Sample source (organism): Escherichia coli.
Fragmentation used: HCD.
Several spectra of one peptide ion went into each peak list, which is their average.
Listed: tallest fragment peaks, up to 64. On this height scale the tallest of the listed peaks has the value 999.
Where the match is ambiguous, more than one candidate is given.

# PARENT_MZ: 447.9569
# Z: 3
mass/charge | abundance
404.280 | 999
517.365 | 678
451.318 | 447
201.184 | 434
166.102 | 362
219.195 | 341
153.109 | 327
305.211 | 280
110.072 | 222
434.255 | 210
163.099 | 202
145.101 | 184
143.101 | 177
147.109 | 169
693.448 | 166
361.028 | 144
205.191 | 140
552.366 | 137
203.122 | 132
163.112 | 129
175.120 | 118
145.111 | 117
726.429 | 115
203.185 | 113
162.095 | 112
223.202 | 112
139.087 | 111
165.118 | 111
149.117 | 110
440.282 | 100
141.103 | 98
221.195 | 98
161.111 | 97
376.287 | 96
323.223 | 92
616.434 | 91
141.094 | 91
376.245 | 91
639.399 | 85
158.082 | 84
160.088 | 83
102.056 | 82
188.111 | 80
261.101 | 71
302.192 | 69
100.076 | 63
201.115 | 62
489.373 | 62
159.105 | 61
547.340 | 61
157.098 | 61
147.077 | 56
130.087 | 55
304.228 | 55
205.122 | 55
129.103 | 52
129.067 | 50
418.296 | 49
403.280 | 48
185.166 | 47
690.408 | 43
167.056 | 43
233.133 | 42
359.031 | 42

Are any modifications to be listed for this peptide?
Yes: an iTRAQ 8-plex tag on the N-terminus and an iTRAQ 8-plex tag on K7.

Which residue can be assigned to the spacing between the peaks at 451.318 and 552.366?
The gap amounts to 101.048; the matching residue is threonine (T) at residue mass 101.048.

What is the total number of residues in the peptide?
7 amino acid residues.

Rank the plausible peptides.
[iTRAQ8plex]-VLVSSTK[iTRAQ8plex] - 99%

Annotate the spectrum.
305.211  tag ion
376.287  a1
404.280  b1
451.318  y1
489.373  a2
517.365  b2
552.366  y2
616.434  b3
639.399  y3
726.429  y4

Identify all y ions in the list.
y1, y2, y3 and y4.

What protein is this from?
3-oxoacyl-[acyl-carrier-protein] synthase 2 (fabF, P0AAI5), residues 330 to 336.

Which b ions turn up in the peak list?
b1, b2 and b3.

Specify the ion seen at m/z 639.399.
mz=639.399; ion=y3; description=the last 3 residues (STK), charge 1+